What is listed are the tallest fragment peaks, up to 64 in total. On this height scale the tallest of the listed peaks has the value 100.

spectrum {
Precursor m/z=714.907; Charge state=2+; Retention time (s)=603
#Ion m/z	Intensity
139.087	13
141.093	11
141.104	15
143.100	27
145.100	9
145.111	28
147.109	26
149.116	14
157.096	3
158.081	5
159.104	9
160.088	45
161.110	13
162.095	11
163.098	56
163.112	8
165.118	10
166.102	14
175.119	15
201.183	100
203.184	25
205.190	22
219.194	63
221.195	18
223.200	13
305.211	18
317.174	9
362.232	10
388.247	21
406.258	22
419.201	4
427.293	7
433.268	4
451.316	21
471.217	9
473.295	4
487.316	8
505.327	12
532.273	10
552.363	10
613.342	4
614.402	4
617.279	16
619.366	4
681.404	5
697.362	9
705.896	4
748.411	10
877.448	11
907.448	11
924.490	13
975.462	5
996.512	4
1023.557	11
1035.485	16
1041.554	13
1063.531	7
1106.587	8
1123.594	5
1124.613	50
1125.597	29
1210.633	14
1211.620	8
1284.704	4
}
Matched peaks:
- b1, 406.26
- y1, 451.32
- intact tag, 305.21
- y5, 924.49
- b2, 505.33
- b5, 877.45
- y6, 1023.56
- b4, 748.41
- y2, 552.36
- b2-H2O, 487.32
- y3, 681.40
- b3, 619.37
- parent-H2O++, 705.90
Interpretation: [iTRAQ8plex]-TVNEETK[iTRAQ8plex]
Est. probability: 90%
PTMs: an iTRAQ 8-plex tag on the N-terminus and an iTRAQ 8-plex tag on K7; Molecular formula: C47[13C]14H105N15[15N]2O21; Share of listed intensity explained: 15%; Stretches of unproven order: none

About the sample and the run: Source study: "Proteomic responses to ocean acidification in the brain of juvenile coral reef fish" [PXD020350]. The sample material stems from Acanthochromis polyacanthus. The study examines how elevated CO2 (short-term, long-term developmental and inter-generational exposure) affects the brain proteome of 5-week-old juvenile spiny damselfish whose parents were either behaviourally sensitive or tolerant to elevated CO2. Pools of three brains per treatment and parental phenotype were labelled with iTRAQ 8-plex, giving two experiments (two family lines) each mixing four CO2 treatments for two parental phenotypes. Sample conditions: material: whole brain; time: juvenile, 5 weeks old; extract: protein, tryptic peptides, SCX fractionated; mixed channels: control and elevated CO2 (short-term, long-term, inter-generational) for sensitive and tolerant parental phenotypes. Digested with trypsin. Instrument for these spectra: Q Exactive HF.